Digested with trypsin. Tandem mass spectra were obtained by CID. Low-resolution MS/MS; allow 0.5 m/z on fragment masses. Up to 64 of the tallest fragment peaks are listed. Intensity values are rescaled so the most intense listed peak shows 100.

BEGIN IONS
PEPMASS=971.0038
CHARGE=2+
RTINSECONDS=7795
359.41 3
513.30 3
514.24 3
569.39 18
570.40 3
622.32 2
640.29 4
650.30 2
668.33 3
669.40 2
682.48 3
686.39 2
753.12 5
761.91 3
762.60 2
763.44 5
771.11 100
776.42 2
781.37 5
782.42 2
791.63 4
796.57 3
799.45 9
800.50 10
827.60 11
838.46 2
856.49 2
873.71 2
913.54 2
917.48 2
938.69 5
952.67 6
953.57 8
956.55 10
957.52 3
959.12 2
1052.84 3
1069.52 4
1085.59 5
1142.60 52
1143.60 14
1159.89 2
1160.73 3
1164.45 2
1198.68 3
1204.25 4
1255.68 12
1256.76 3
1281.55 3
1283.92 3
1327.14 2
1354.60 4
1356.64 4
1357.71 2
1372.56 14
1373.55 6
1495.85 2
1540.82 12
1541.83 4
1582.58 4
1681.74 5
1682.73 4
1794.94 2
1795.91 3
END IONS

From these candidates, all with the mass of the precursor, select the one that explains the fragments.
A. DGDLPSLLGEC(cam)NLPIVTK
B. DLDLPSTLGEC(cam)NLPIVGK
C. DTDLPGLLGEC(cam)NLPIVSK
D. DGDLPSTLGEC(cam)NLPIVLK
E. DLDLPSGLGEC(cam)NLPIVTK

Result: D, DGDLPSTLGEC(cam)NLPIVLK.

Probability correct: 99%
Explained peaks:
569.39,y5
682.48,y6 +L
796.57,y7 +N
956.55,y8 +C(cam)
1085.59,y9 +E
1142.60,y10 +G
1255.68,y11 +L
1356.64,y12 +T
1540.82,y14 +PS
771.11,y14^2
827.60,y15^2 +L
913.54,y17^2 +GD
686.39,b7
799.45,b8 +L
856.49,b9 +G
1372.56,b13
1582.58,b15 +PI
1681.74,b16 +V
1794.94,b17 +L
761.91,y14-H2O^2
668.33,b7-H2O
781.37,b8-H2O
838.46,b9-H2O
1354.60,b13-H2O
570.40,y5 isotope
782.42,b8-H2O isotope
1143.60,y10 isotope
1256.76,y11 isotope
1357.71,y12 isotope
1373.55,b13 isotope
1541.83,y14 isotope
1682.73,b16 isotope
1795.91,b17 isotope